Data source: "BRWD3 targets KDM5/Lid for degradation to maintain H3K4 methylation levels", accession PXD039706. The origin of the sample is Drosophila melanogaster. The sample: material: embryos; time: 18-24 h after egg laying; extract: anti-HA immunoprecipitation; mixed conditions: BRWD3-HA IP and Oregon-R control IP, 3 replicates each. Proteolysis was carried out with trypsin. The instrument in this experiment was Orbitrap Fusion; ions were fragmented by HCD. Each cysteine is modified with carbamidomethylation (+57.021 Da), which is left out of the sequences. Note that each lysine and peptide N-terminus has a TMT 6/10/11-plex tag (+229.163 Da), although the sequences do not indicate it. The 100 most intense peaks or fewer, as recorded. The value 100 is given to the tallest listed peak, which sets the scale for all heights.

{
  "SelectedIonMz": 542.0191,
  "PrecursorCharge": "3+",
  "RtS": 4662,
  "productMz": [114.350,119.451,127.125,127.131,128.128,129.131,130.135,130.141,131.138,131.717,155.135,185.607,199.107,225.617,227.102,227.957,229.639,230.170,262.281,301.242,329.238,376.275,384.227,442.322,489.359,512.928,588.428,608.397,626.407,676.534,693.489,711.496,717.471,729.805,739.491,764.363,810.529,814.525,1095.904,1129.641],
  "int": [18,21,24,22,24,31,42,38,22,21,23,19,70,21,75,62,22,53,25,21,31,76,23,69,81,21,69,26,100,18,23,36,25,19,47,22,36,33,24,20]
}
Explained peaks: 376.275 [y1]; 489.359 [y2]; 588.428 [y3]; 717.471 [y4]; 814.525 [y5]; 329.238 [b1]; 442.322 [b2]; 626.407 [b4]; 739.491 [b5]; 810.529 [b6]; 608.397 [b4-H2O]; 301.242 [a1]; 711.496 [a5]; 199.107 [int(PE-CO)]; 227.102 [int(PE)]; 230.170 [whole tag]; 127.125 [reporter ion]; 127.131 [reporter ion]; 128.128 [reporter ion]; 129.131 [reporter ion]; 130.135 [reporter ion]; 130.141 [reporter ion]; 131.138 [reporter ion]
Sequences that fit: {"VLPSIAPEVLK": "99%"}
Modified residues: only the fixed ones
Monoisotopic mass: 1623.0377 Da
Precursor error: -1.4 ppm
Explained intensity: 72%
Protein match: Prohibitin 1 (Phb1, P24156)
Residues: 118-128
Protein's organism: Drosophila melanogaster
Order not shown by the fragments: P3-S4